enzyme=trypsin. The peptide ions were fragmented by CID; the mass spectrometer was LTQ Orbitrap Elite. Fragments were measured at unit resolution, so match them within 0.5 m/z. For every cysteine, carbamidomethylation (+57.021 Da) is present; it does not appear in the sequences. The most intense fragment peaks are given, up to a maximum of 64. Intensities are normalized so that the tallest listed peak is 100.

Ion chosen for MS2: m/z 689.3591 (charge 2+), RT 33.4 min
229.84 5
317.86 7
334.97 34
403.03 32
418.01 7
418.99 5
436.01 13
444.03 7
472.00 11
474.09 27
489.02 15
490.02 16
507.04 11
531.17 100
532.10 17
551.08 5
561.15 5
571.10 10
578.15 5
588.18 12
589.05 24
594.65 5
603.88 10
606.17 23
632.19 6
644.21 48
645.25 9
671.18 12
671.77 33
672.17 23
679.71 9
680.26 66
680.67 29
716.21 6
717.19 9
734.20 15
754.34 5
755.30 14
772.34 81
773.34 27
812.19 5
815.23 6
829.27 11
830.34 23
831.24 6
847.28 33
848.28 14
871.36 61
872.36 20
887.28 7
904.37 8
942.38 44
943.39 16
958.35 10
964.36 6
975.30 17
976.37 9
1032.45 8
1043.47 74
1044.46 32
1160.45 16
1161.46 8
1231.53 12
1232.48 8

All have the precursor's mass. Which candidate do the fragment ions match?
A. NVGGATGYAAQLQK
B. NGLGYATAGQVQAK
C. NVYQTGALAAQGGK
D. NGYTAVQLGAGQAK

Result: D, NGYTAVQLGAGQAK. Matches among the b and y ions: 3 for A, 5 for B, 8 for C and 22 for D.

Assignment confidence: high
Peak labels: 317.86 = b_3-NH3 | 334.97 = b_3 | 403.03 = y_4 | 418.01 = b_4-H2O | 436.01 = b_4 | 474.09 = y_5 | 489.02 = b_5-H2O | 490.02 = b_5-NH3 | 507.04 = b_5 | 531.17 = y_6 | 532.10 = y_6 M+1 | 578.15 = a_6 | 588.18 = b_6-H2O | 589.05 = b_6-NH3 | 594.65 = y_12-H2O++ | 603.88 = y_12++ | 606.17 = b_6 | 632.19 = y_13++ | 644.21 = y_7 | 645.25 = y_7 M+1 | 680.26 = parent-H2O++ | 716.21 = b_7-H2O | 717.19 = b_7-NH3 | 734.20 = b_7 | 754.34 = y_8-H2O | 755.30 = y_8-NH3 | 772.34 = y_8 | 773.34 = y_8 M+1 | 829.27 = b_8-H2O | 830.34 = b_8-NH3 | 831.24 = b_8-NH3 M+1 | 847.28 = b_8 | 848.28 = b_8 M+1 | 871.36 = y_9 | 872.36 = y_9 M+1 | 887.28 = b_9-NH3 | 904.37 = b_9 | 942.38 = y_10 | 943.39 = y_10 M+1 | 958.35 = b_10-NH3 | 975.30 = b_10 | 976.37 = b_10 M+1 | 1032.45 = b_11 | 1043.47 = y_11 | 1044.46 = y_11 M+1 | 1160.45 = b_12 | 1161.46 = b_12 M+1 | 1231.53 = b_13 | 1232.48 = b_13 M+1